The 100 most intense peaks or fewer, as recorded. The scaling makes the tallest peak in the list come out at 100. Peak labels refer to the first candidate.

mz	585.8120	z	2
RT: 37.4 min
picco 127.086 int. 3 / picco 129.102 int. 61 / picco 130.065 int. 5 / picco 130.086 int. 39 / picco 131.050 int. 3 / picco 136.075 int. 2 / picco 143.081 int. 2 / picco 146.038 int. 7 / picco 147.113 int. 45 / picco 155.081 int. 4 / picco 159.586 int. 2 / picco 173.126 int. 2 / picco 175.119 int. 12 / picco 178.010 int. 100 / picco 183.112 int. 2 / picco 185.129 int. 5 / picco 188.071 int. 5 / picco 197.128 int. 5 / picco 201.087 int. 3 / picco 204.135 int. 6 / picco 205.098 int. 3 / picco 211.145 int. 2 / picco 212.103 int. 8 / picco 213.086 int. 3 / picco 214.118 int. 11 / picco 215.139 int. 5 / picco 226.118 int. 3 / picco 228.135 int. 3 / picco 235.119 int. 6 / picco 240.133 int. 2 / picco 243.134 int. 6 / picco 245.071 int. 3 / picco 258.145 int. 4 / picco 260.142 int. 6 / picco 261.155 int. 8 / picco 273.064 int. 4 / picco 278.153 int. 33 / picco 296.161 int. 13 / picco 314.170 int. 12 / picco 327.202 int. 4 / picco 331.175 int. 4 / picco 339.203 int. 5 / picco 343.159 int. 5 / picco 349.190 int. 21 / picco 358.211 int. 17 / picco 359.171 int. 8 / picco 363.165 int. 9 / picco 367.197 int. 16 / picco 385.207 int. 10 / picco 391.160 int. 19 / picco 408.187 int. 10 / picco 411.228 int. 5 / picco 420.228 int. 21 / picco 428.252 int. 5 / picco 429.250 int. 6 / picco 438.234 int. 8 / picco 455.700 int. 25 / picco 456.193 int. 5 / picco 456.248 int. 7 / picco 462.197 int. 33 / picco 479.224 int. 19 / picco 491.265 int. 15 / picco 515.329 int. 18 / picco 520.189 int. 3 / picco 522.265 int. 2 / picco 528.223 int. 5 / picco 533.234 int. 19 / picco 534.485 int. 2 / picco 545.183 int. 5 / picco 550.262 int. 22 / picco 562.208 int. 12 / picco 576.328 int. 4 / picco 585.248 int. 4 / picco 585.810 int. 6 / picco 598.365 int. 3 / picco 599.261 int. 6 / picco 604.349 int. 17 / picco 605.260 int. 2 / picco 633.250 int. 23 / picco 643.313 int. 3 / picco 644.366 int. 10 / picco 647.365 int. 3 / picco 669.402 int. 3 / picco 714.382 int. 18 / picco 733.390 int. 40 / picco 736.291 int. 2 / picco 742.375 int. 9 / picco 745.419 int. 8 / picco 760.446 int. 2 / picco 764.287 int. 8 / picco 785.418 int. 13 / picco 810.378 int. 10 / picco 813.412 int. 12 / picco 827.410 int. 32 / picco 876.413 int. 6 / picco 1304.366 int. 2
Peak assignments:
* 147.113 = y_1 +K
* 204.135 = y_2 +G
* 261.155 = y_3 +G
* 358.211 = y_4 +P
* 429.250 = y_5 +A
* 714.382 = y_7 +WV
* 643.313 = b_4
* 742.375 = b_5 +V
* 813.412 = b_6 +A
* 129.102 = y_1-18
* 130.086 = y_1-17
* 349.190 = y_7-17(2+)
* 785.418 = a_6
* 585.810 = precursor(2+)
Sequences that fit:
#1 RNWWVAPGGK | high, 99%
Molecular formula: C55H79N17O12
Monoisotopic mass: 1169.6094 Da
Explained intensity: 25%
Bond coverage: 7 of 9
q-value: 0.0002
Protein: Mutator MutT protein (BG04_2054, A0A0B6AH22)
Protein positions: 23-32
Protein's organism: Priestia megaterium
Neutral mass: 1169.609 Da
Order not shown by the fragments: R1-W3

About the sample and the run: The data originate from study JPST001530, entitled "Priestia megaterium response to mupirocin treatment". Taxonomy: Priestia megaterium NBRC 15308 = ATCC 14581. The sample was digested using trypsin. For these measurements the instrument was Q Exactive.